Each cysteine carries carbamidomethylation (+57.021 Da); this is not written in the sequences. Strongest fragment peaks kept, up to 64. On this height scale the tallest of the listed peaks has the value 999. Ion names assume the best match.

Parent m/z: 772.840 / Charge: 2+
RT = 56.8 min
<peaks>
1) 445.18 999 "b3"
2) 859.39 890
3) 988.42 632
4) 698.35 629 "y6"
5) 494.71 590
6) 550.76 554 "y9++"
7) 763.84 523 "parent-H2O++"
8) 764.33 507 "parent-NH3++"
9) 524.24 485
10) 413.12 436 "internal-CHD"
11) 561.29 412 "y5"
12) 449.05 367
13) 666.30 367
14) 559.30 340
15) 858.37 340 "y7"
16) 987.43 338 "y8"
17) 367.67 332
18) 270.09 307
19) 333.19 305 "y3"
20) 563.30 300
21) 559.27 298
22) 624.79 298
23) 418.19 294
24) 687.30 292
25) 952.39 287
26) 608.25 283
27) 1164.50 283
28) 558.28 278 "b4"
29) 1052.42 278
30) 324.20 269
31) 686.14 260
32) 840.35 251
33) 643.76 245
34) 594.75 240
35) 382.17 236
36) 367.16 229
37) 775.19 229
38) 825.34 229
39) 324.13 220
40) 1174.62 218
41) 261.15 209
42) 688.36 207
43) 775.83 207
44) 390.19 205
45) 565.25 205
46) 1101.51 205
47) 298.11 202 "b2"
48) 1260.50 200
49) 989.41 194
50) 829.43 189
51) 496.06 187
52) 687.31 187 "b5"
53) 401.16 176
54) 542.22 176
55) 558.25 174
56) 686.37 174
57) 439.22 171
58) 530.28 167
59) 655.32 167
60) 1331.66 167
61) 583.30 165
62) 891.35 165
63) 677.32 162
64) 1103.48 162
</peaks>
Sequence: [Gln->pyro-Glu]-QWFIECHDLTGR (confidence 99%)
Modifications: cyclisation to pyroglutamate on the N-terminus
Monoisotopic mass: 1543.6878 Da
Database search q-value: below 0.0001
Order not shown by the fragments: Q1-W2, D8-L9, T10-R12

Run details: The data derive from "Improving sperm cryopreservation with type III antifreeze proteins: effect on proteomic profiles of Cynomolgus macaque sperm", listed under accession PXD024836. Washed sperm were sonicated in lysis buffer, and protein was quantified by BCA and digested with trypsin. Peptides were separated on a 25 cm C18 column with a nanoElute UHPLC and analysed label-free on a timsTOF Pro in PASEF mode. Conditions of this sample: organism: Macaca fascicularis; material: sperm. The proteins underwent trypsin digestion. MS used: timsTOF Pro.